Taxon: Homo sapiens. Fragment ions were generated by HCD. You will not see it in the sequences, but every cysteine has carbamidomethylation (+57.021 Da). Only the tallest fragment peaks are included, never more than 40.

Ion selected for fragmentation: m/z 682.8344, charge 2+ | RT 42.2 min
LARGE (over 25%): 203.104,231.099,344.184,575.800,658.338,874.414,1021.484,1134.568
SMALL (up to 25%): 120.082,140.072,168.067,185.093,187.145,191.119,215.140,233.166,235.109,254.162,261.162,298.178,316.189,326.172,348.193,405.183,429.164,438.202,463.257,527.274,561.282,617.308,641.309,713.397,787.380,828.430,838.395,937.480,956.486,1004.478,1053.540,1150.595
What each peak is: [(120.082, "F immonium"), (203.104, "a2"), (231.099, "b2"), (233.166, "int(LF-CO)"), (235.109, "int(FS)"), (254.162, "int(PR)"), (261.162, "int(LF)"), (316.189, "a3"), (326.172, "b3-H2O"), (344.184, "b3"), (348.193, "int(LFS)"), (405.183, "y4"), (561.282, "y5"), (641.309, "y6-NH3"), (658.338, "y6"), (787.380, "y7"), (874.414, "y8"), (1021.484, "y9"), (1134.568, "y10")]
Peptide matches:
- TELFSEPRPTGM	99%
Molecular formula: C59H93N15O20S; Mass error: +7.4 ppm; Order not shown by the fragments: T1-E2, P9-M12